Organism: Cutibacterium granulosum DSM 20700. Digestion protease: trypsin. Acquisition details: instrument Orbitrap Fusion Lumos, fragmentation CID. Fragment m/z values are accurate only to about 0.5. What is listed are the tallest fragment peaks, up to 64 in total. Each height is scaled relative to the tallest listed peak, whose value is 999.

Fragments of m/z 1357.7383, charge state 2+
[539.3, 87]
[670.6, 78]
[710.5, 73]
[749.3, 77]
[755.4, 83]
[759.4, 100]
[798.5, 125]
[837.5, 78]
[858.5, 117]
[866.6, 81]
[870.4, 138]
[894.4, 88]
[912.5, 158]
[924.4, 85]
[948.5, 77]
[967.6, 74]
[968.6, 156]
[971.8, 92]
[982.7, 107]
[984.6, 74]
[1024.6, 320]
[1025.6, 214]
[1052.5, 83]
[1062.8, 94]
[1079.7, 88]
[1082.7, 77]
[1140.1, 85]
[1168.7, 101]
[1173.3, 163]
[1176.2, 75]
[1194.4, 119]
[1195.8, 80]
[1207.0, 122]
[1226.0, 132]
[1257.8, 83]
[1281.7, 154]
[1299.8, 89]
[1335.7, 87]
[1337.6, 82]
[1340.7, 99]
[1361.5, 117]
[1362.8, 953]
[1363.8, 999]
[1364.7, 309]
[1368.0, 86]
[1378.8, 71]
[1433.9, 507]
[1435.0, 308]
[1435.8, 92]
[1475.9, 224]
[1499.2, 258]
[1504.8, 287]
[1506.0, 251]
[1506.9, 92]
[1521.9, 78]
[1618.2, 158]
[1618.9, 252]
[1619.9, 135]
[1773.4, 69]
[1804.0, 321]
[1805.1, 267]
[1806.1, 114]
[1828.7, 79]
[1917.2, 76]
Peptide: LSGLGLEQIGELAAPAGLGPC(cam)HALLTR, high
Molecular formula: C119H200N34O36S | Error: +1.3 ppm | Intensity explained: 57% | Cleavages seen: 14 of 26 | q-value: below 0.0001 | Precursor neutral mass: 2713.462 Da
Identified fragments: 670.6 = b7+, 710.5 = y6+, 798.5 = b8+, 870.4 = y7+, 894.4 = b9-NH3+, 967.6 = y8+, 968.6 = b10+, 1024.6 = y9+, 1025.6 = y9+ isotope, 1079.7 = b11-H2O+, 1194.4 = y11+, 1257.8 = y25++, 1281.7 = b13+, 1335.7 = b14-NH3+, 1362.8 = y13+, 1363.8 = y13+ isotope, 1433.9 = y14+, 1435.0 = y14+ isotope, 1504.8 = y15+, 1506.0 = y15+ isotope, 1618.2 = y16+, 1804.0 = y18+, 1805.1 = y18+ isotope, 1917.2 = y19+